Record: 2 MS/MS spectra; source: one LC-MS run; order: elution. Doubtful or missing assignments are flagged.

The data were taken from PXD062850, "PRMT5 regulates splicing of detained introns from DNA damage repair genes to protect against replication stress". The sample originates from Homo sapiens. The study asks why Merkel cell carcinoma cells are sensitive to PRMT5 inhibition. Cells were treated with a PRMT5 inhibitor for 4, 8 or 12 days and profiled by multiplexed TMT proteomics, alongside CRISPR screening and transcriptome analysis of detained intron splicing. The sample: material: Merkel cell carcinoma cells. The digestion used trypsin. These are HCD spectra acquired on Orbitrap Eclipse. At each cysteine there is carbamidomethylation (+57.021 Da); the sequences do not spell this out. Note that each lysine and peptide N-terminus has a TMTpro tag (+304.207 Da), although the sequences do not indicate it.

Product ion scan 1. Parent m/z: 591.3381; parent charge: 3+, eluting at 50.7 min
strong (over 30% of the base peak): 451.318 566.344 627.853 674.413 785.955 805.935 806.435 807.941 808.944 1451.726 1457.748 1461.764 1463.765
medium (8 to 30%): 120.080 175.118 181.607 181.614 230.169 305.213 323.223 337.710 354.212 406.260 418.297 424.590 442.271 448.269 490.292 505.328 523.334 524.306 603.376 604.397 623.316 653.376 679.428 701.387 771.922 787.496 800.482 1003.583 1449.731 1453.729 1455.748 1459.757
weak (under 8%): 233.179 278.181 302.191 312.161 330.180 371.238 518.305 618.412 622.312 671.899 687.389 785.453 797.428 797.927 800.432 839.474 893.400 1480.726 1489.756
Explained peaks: no ion series assigned
Putative peptide: unidentified

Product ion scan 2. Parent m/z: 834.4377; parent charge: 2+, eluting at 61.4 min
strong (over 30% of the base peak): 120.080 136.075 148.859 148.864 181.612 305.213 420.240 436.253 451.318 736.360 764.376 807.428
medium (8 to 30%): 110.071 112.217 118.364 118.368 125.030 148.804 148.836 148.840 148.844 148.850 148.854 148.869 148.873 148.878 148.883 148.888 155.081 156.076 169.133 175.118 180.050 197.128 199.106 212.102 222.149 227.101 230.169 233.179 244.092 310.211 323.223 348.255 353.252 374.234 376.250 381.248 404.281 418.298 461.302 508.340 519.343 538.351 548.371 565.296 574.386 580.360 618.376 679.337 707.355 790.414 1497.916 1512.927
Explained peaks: no ion series assigned
Putative peptide: none found